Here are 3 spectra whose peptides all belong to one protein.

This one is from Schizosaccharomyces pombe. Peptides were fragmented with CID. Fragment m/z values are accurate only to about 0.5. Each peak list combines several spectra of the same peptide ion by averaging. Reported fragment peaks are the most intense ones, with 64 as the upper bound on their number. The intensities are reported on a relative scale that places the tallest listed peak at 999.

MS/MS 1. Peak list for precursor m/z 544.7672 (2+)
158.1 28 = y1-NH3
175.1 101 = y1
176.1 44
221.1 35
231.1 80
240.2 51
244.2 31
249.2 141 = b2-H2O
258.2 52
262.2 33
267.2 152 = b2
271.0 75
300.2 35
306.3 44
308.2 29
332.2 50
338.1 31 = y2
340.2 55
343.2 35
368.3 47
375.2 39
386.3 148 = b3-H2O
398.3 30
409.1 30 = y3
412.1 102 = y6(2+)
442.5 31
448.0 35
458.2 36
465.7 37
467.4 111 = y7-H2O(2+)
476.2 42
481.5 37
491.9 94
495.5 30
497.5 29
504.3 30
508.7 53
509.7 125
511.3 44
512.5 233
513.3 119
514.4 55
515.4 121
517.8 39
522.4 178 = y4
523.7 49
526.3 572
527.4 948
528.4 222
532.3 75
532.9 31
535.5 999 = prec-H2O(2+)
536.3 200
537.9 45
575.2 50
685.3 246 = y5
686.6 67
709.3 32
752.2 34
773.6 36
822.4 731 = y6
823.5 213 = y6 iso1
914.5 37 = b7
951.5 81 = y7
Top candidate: HEHYLAYR
Certainty: very strong, 99%

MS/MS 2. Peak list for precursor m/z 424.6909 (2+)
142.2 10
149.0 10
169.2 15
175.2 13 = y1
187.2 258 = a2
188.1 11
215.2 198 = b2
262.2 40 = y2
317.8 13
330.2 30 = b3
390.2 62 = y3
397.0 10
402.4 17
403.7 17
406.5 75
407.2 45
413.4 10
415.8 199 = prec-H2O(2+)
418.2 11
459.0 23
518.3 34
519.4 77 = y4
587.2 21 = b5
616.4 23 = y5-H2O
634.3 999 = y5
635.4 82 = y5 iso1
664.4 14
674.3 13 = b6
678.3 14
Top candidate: DVDEQSR
Certainty: very strong, 99%

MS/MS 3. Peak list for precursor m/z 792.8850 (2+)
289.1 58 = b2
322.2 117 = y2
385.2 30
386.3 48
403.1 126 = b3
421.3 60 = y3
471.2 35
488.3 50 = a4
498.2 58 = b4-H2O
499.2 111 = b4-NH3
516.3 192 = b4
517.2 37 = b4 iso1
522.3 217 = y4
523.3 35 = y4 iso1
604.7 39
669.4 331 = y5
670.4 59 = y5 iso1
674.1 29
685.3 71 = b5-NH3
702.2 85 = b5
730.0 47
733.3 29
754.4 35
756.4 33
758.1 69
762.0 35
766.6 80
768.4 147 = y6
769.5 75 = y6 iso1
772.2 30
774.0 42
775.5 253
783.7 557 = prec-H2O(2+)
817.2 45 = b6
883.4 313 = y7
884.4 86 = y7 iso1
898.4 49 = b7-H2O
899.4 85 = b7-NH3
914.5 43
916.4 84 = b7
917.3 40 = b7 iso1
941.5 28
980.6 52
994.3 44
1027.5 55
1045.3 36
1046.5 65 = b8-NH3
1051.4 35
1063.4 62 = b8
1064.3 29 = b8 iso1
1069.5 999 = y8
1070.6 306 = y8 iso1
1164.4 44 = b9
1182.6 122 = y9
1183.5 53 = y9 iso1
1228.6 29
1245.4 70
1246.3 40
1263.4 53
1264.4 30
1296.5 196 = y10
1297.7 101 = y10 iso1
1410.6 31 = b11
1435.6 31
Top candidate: C(cam)QNIWDVFTVFR
Certainty: very strong, 99%

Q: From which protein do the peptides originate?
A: Sterol 24-C-methyltransferase erg6 (erg6, O14321).

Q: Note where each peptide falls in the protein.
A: DVDEQSR (37-43), HEHYLAYR (112-119), CQNIWDVFTVFR (303-314).

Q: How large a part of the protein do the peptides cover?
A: Of 378 residues, they cover 27 (7%).